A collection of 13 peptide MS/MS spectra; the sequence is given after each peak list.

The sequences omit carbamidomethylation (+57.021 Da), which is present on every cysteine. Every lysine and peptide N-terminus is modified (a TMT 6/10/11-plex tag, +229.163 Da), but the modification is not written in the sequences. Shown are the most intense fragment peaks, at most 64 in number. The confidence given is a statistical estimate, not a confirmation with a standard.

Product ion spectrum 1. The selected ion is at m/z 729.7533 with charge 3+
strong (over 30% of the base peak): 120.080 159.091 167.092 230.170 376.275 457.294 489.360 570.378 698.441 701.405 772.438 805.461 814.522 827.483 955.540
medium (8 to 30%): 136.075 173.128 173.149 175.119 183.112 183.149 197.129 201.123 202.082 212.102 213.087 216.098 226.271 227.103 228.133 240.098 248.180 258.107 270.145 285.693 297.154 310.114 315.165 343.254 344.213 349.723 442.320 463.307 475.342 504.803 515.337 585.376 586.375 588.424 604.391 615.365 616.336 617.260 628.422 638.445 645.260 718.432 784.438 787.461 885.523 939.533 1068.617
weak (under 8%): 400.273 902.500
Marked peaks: {"y1": 376.275, "y2": 489.360, "y3": 604.391, "y4": 718.432, "y5": 805.461, "b1": 344.213, "b2": 457.294, "b3": 570.378, "b4": 698.441, "b5": 827.483, "b6": 955.540, "b7": 1068.617, "y3-18": 586.375, "y4-17": 701.405, "y5-18": 787.461, "internal LNS-18": 297.154, "internal LNS": 315.165, "intact tag": 230.170}
Top candidate: NLLQEQLNSLSNDIK
Estimated confidence: secure
Lower-ranked matches: none in contention
Modified residues: only the fixed ones
Chemical formula: C89[13C]8H165N23[15N]2O31
Protein match: WD repeat-containing protein 11 (WDR11, Q9BZH6)
Location: 885-899
Observed mass: 2186.238 Da

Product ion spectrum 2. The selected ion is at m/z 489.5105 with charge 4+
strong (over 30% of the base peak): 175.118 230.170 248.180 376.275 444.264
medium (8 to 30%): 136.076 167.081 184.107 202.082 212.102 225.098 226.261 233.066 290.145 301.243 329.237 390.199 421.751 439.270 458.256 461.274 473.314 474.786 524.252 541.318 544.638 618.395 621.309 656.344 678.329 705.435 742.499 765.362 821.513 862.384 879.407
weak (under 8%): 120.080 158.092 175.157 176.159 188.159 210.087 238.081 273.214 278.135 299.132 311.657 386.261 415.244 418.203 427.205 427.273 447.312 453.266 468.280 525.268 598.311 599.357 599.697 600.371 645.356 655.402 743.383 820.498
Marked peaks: {"y1": 376.275, "y3": 618.395, "y4": 705.435, "y5^2+": 421.751, "b1": 329.237, "b2": 444.264, "b3": 541.318, "b4": 656.344, "b5": 743.383, "y8-17^2+": 598.311, "a1": 301.243, "intact tag": 230.170}
Top candidate: VDPDSQQNHSEIK
Estimated confidence: secure
Lower-ranked matches: none in contention
Modified residues: only the fixed ones
Chemical formula: C77[13C]8H137N21[15N]2O29
Protein match: Nucleolar and spindle-associated protein 1 (NUSAP1, Q9BXS6)
Location: 97-109
Observed mass: 1954.013 Da

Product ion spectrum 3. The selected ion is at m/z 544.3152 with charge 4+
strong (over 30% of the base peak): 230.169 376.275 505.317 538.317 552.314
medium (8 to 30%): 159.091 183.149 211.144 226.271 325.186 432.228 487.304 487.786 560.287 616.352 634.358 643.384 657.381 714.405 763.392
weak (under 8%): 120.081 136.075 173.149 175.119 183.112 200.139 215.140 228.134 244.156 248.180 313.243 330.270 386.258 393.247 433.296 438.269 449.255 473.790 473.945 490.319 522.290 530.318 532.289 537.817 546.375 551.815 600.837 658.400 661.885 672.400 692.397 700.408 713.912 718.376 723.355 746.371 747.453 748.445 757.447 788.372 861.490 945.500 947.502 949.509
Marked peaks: {"y1": 376.275, "y2": 505.317, "y3": 634.358, "y4": 747.453, "y5": 861.490, "y6^2+": 487.786, "b2": 432.228, "b3": 560.287, "b4": 746.371, "b5^2+": 552.314, "b6^2+": 600.837, "b7^2+": 657.381, "b8^2+": 714.405, "y2-18": 487.304, "y2-18^2+": 244.156, "y3-18": 616.352, "a3": 532.289, "a4": 718.376, "internal PL-28": 183.149, "internal LN-28": 200.139, "internal PL": 211.144, "internal LN": 228.134, "internal PLN": 325.186, "internal PLNL": 438.269, "internal QWK": 672.400, "imm(W)": 159.091, "intact tag": 230.169}
Top candidate: SDQWKPLNLEEK
Estimated confidence: secure
Lower-ranked matches: none in contention
Modified residues: only the fixed ones
Chemical formula: C90[13C]12H163N20[15N]3O28
Protein match: Eukaryotic translation initiation factor 4 gamma 1 (EIF4G1, Q04637)
Location: 598-609
Observed mass: 2173.232 Da

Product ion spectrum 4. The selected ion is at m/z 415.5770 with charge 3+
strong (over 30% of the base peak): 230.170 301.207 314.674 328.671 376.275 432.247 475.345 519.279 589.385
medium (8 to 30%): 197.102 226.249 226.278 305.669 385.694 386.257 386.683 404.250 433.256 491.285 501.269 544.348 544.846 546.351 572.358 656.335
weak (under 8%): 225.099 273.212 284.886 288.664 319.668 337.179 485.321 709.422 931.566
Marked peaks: {"y1": 376.275, "y2": 475.345, "y3": 589.385, "b1": 301.207, "b2": 432.247, "b3": 519.279, "b4": 656.335, "b4^2+": 328.671, "b5^2+": 385.694, "y3-17": 572.358, "y4-17": 709.422, "b3-18": 501.269, "b4-18^2+": 319.668, "a1": 273.212, "a2": 404.250, "a3": 491.285, "internal SH-28": 197.102, "internal SH": 225.099, "intact tag": 230.170}
Top candidate: AMSHNVK
Estimated confidence: secure
Lower-ranked matches: none in contention
Modified residues: only the fixed ones
Chemical formula: C48[13C]8H95N13[15N]2O14S
Protein match: Ribonucleases P/MRP protein subunit POP1 (POP1, Q99575)
Location: 143-149
Observed mass: 1243.709 Da

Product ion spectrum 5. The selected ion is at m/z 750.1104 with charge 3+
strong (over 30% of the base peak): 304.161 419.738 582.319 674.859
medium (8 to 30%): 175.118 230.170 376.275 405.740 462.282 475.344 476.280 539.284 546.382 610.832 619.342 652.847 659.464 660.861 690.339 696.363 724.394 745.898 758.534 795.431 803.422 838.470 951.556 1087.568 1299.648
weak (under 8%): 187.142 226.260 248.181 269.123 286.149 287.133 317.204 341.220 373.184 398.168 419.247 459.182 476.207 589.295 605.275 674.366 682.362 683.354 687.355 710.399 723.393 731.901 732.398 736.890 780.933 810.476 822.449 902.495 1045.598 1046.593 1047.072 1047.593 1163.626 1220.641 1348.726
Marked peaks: {"y1": 376.275, "y2": 475.344, "y3": 546.382, "y4": 659.464, "y5": 758.534, "b3": 605.275, "b5^2+": 539.284, "b7^2+": 652.847, "b8^2+": 696.363, "b9^2+": 745.898, "b10^2+": 795.431, "b8-18^2+": 687.355, "b9-18^2+": 736.890, "intact tag": 230.170}
Top candidate: EMDKDLNSVVIAVK
Estimated confidence: secure
Lower-ranked matches: none in contention
Modified residues: only the fixed ones
Chemical formula: C91[13C]12H177N20[15N]3O29S
Protein match: Phosphofurin acidic cluster sorting protein 1 (PACS1, Q6VY07)
Location: 133-146
Observed mass: 2247.309 Da

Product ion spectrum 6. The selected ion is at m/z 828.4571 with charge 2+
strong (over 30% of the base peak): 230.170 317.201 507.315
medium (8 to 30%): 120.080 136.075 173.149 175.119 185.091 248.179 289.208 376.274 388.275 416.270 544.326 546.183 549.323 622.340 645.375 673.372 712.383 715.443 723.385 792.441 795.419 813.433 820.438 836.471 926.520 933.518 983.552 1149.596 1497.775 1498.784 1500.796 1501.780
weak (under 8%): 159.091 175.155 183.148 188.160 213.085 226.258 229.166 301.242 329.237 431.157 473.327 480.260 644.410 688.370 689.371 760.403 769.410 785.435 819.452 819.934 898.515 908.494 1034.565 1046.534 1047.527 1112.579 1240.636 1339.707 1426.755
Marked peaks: {"y1": 376.274, "y2": 507.315, "y3": 622.340, "y4": 723.385, "y5": 836.471, "y6": 983.552, "y7": 1112.579, "y8": 1240.636, "y9": 1339.707, "b1": 317.201, "b2": 416.270, "b3": 544.326, "b4": 673.372, "b5": 820.438, "b6": 933.518, "b7": 1034.565, "b8": 1149.596, "a1": 289.208, "a2": 388.275, "a4": 645.375, "a5": 792.441, "precursor-18^2+": 819.452, "precursor-17^2+": 819.934, "imm(F)": 120.080, "intact tag": 230.170}
Top candidate: SVQEFLTDMK
Estimated confidence: secure
Lower-ranked matches: none in contention
Modified residues: only the fixed ones
Chemical formula: C68[13C]8H124N14[15N]2O22S
Protein match: Tyrosine-protein kinase BAZ1B (BAZ1B, Q9UIG0)
Location: 1400-1409
Observed mass: 1654.900 Da

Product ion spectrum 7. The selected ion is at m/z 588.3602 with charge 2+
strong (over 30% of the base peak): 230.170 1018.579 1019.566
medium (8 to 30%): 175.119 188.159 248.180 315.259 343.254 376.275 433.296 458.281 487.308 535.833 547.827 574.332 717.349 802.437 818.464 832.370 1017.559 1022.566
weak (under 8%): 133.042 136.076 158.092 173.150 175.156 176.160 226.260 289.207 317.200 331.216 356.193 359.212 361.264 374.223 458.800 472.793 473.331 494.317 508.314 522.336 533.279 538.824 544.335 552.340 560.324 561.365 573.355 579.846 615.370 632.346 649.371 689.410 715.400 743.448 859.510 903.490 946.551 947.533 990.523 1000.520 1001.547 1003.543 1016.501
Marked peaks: {"y1": 376.275, "y2": 433.296, "y3": 561.365, "y4": 689.410, "y6": 859.510, "b1": 317.200, "b2": 374.223, "b3": 487.308, "b4": 615.370, "y3-17": 544.335, "a1": 289.207, "precursor-17^2+": 579.846, "intact tag": 230.170}
Top candidate: SGLQQGK
Estimated confidence: probable
Lower-ranked matches: none in contention
Modified residues: only the fixed ones
Chemical formula: C45[13C]8H92N12[15N]2O15
Protein match: Protein ARV1 (ARV1, Q9H2C2)
Location: 7-13
Observed mass: 1174.706 Da

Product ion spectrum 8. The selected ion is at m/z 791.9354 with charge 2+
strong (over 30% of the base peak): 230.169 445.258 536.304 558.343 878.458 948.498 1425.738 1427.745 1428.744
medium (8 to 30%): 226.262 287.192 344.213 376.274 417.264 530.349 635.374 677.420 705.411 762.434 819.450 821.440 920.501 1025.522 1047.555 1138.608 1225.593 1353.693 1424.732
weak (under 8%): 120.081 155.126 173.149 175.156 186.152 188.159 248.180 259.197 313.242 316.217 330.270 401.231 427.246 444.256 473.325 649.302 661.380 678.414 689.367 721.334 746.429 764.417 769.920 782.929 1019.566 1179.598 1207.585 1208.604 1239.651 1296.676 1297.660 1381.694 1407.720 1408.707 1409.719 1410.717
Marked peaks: {"y1": 376.274, "y2": 536.304, "y3": 635.374, "y4": 764.417, "y5": 821.440, "y6": 878.458, "y7": 1025.522, "y8": 1138.608, "y9": 1239.651, "y10": 1296.676, "b1": 287.192, "b2": 344.213, "b3": 445.258, "b4": 558.343, "b5": 705.411, "b6": 762.434, "b7": 819.450, "b8": 948.498, "b9": 1047.555, "b10": 1207.585, "b3-18": 427.246, "a1": 259.197, "a2": 316.217, "a3": 417.264, "a4": 530.349, "a5": 677.420, "a8": 920.501, "a9": 1019.566, "a10": 1179.598, "precursor-18^2+": 782.929, "imm(F)": 120.081, "intact tag": 230.169}
Top candidate: GGTLFGGEVCK
Estimated confidence: secure
Lower-ranked matches: none in contention
Modified residues: only the fixed ones
Chemical formula: C64[13C]8H117N15[15N]2O20S
Protein match: Lamina-associated polypeptide 2, isoform alpha (TMPO, P42166)
Location: 675-685
Observed mass: 1581.856 Da

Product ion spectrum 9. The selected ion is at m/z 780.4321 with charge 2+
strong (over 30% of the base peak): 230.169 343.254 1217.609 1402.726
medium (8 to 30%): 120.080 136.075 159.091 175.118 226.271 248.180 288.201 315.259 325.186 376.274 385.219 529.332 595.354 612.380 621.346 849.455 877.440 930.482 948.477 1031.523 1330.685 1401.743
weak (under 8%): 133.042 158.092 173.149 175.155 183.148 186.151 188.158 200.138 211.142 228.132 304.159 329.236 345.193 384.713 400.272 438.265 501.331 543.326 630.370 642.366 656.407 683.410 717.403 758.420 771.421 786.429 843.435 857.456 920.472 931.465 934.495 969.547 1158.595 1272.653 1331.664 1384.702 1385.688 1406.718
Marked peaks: {"y1": 175.118, "y2": 288.201, "y5": 612.380, "y6": 683.410, "y7": 843.435, "y8": 930.482, "y9": 1031.523, "y10": 1217.609, "b1": 343.254, "b2": 529.332, "b3": 630.370, "b4": 717.403, "b5": 877.440, "b6": 948.477, "b8": 1158.595, "b9": 1272.653, "y1-17": 158.092, "y3-17": 385.219, "y5-17": 595.354, "a1": 315.259, "a2": 501.331, "precursor-18^2+": 771.421, "internal PL-28": 183.148, "internal LN-28": 200.138, "internal PL": 211.142, "internal LN": 228.132, "internal PLN": 325.186, "imm(C(cam))": 133.042, "imm(W)": 159.091, "intact tag": 230.169}
Top candidate: LWTSCAPLNIR
Estimated confidence: secure
Lower-ranked matches: none in contention
Modified residues: only the fixed ones
Chemical formula: C67[13C]4H115N18[15N]O18S
Protein match: Influenza virus NS1A-binding protein (IVNS1ABP, Q9Y6Y0)
Location: 491-501
Observed mass: 1558.850 Da

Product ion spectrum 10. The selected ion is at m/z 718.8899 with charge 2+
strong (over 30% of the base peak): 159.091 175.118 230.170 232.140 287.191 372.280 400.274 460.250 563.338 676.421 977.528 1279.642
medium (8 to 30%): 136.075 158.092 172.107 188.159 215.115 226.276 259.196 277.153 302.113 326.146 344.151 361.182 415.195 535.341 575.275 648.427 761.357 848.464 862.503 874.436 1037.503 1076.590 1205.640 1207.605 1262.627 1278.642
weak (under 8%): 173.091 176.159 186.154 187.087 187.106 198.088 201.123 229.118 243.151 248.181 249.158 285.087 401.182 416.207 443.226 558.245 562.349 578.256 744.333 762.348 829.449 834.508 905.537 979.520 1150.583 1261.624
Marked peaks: {"y1": 175.118, "y2": 232.140, "y3": 361.182, "y4": 460.250, "y5": 575.275, "y6": 761.357, "y7": 874.436, "y8": 1037.503, "y9": 1150.583, "b1": 287.191, "b2": 400.274, "b3": 563.338, "b4": 676.421, "b5": 862.503, "b6": 977.528, "b7": 1076.590, "b8": 1205.640, "y1-17": 158.092, "y2-17": 215.115, "y3-17": 344.151, "y4-17": 443.226, "y5-17": 558.245, "y6-17": 744.333, "a1": 259.196, "a2": 372.280, "a3": 535.341, "a4": 648.427, "a5": 834.508, "internal VE-28": 201.123, "internal VE": 229.118, "internal IY-28": 249.158, "internal IY": 277.153, "internal WD": 302.113, "internal WDV": 401.182, "internal LWD": 415.195, "internal YLWD": 578.256, "imm(Y)": 136.075, "imm(W)": 159.091, "intact tag": 230.170}
Top candidate: GIYLWDVEGR
Estimated confidence: secure
Lower-ranked matches: none in contention
Modified residues: only the fixed ones
Chemical formula: C64[13C]4H102N15[15N]O18
Protein match: Ornithine aminotransferase, mitochondrial (OAT, P04181)
Location: 67-76
Observed mass: 1435.765 Da

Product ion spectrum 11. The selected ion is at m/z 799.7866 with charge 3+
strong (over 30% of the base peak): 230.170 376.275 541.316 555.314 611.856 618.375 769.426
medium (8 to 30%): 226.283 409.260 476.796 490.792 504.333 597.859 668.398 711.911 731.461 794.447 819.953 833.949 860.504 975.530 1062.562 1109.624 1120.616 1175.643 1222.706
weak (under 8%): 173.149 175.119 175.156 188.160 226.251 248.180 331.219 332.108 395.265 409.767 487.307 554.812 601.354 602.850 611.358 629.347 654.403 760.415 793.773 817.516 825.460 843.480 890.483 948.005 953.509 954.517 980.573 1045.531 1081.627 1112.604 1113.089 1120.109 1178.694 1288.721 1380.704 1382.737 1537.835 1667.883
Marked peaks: {"y1": 376.275, "y2": 504.333, "y3": 618.375, "y4": 731.461, "y5": 860.504, "y6": 975.530, "y7": 1062.562, "y8": 1175.643, "y9": 1288.721, "b1": 331.219, "b3": 817.516, "b3^2+": 409.260, "b4": 980.573, "b4^2+": 490.792, "b5": 1109.624, "b5^2+": 555.314, "b6": 1222.706, "b6^2+": 611.856, "b7^2+": 668.398, "b8^2+": 711.911, "b9": 1537.835, "b9^2+": 769.426, "b10^2+": 833.949, "b11^2+": 890.483, "y2-17": 487.307, "y3-17": 601.354, "y5-17": 843.480, "y7-17": 1045.531, "b6-18^2+": 602.850, "b9-18^2+": 760.415, "a5": 1081.627, "precursor-18^3+": 793.773, "internal SDE": 332.108, "intact tag": 230.170}
Top candidate: TKEYELLSDELNQK
Estimated confidence: secure
Lower-ranked matches: none in contention
Modified residues: only the fixed ones
Chemical formula: C98[13C]12H180N21[15N]3O34
Protein match: Kinesin-1 heavy chain (KIF5B, P33176)
Location: 513-526
Observed mass: 2396.338 Da

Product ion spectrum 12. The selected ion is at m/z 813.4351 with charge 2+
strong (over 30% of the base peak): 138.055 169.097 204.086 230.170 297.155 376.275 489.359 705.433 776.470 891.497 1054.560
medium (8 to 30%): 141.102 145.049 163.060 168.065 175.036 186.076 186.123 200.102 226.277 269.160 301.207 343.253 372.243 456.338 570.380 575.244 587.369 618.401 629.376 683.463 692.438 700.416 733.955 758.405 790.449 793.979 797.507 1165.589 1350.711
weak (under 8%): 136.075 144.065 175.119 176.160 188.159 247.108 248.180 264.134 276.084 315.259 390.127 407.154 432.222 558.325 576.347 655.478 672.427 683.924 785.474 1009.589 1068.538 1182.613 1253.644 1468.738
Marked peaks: {"y1": 376.275, "y3": 576.347, "y7": 1068.538, "b1": 301.207, "b2": 372.243, "b3": 558.325, "b5": 758.405, "imm(Y)": 136.075, "intact tag": 230.170}
Top candidate: AAWAEYEAEK
Estimated confidence: probable
Lower-ranked matches: none in contention
Modified residues: only the fixed ones
Chemical formula: C69[13C]8H114N14[15N]2O22
Protein match: Transcriptional regulator ATRX (ATRX, P46100)
Location: 2273-2282
Observed mass: 1624.856 Da

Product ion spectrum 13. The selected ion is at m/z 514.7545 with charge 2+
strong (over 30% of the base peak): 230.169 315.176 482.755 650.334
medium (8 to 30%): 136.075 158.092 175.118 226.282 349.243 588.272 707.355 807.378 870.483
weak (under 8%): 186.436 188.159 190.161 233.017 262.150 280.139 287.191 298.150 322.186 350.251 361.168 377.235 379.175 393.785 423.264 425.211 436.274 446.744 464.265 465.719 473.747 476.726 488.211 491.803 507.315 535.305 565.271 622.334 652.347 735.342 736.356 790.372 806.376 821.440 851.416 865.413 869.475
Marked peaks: {"y1": 175.118, "y3": 379.175, "b1": 377.235, "b2": 464.265, "b3": 535.305, "b4": 650.334, "b5": 707.355, "y1-17": 158.092, "y3-64": 315.176, "y6-64": 588.272, "a1": 349.243, "a2": 436.274, "a3": 507.315, "a4": 622.334, "precursor-64^2+": 482.755, "intact tag": 230.169}
Top candidate: FSADGM[+15.9949]R
Estimated confidence: secure
Lower-ranked matches: none in contention
Modified residues: oxidation on M6
Chemical formula: C40[13C]4H70N11[15N]O14S
Protein match: Leucine--tRNA ligase, cytoplasmic (LARS1, Q9P2J5)
Location: 734-740
Observed mass: 1027.494 Da

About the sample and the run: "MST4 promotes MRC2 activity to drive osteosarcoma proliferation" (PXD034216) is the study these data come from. The sample was sourced from Homo sapiens. Sample details: strain: SaOS-2; material: osteosarcoma cells; tmt mix: MST4 overexpression and empty vector control, three replicates each. The proteins had been digested by trypsin. MS instrument: Orbitrap Fusion | fragmentation: HCD.